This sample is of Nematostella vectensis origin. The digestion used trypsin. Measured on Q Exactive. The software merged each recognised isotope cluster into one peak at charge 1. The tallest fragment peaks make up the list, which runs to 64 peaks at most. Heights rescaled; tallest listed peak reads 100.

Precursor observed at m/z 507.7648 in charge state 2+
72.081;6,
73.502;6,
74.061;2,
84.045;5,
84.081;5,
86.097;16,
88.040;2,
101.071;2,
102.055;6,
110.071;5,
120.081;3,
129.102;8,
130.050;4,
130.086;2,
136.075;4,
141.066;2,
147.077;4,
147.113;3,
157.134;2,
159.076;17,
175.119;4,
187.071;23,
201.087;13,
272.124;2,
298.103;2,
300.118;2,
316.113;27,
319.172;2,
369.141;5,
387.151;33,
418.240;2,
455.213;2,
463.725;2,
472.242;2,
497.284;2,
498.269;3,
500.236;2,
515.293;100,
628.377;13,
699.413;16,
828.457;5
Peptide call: DAEAIPVGSR
Posterior probability: 0.99
Could also be: none in contention
Calculated monoisotopic mass: 1013.5142 Da
Mass error: +0.9 ppm
Matched intensity: 84%
Backbone bonds with an ion: 7 of 9
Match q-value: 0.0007
Species: Nematostella vectensis
Stretches of unproven order: D1-A2, G8-S9
Peak assignments: 515.29 y5, 387.15 b4, 316.11 b3, 187.07 b2, 159.08 a2, 86.10 L/I immonium, 699.41 y7, 201.09 AE internal, 628.38 y6, 72.08 V immonium, 102.06 E immonium, 828.46 y8, 84.05 E-18 immonium, 369.14 b4-18, 175.12 y1, 498.27 y5-17, 319.17 y3, 500.24 b5, 272.12 AEA internal, 88.04 a1, 298.10 b3-18, 497.28 y5-18, 418.24 y4, 472.24 a5